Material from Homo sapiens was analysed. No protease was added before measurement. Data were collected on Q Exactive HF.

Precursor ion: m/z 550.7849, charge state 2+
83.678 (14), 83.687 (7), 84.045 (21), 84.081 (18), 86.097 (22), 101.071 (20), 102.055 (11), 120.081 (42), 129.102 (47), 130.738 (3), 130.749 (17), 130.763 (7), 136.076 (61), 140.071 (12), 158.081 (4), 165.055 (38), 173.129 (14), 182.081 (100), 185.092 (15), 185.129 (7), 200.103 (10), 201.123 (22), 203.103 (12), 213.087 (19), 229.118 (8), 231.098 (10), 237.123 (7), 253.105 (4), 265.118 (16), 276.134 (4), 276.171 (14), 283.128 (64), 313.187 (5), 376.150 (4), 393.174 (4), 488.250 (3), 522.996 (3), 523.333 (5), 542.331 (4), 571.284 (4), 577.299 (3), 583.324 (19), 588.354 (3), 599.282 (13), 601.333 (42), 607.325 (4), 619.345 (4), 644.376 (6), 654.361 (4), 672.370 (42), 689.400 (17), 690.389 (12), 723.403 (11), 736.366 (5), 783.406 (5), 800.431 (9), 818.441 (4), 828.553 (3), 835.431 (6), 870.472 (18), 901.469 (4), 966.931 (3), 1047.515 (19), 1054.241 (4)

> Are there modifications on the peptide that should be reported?
No reportable modification.

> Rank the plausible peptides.
ETFKLAQTY (99%)

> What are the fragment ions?
  182.081 y(1) +Y
  283.128 y(2) +T
  723.403 y(6)
  870.472 y(7) +F
  231.098 b(2) +ET
  619.345 b(5) +FKL
  818.441 b(7) +AQ
  265.118 y(2)-H2O
  393.174 y(3)-H2O
  577.299 y(5)-H2O
  213.087 b(2)-H2O
  488.250 b(4)-H2O
  601.333 b(5)-H2O
  672.370 b(6)-H2O
  800.431 b(7)-H2O
  102.055 a(1)
  203.103 a(2)
  185.129 internal LA
  200.103 internal AQ
  276.171 internal FK
  313.187 internal LAQ
  84.045 Imm-E-H2O
  84.081 Imm-K-NH3
  86.097 Imm-L/I
  101.071 Imm-Q
  120.081 Imm-F
  136.076 Imm-Y

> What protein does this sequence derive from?
Amyloid protein-binding protein 2 (APPBP2, Q92624), residues 184 to 192.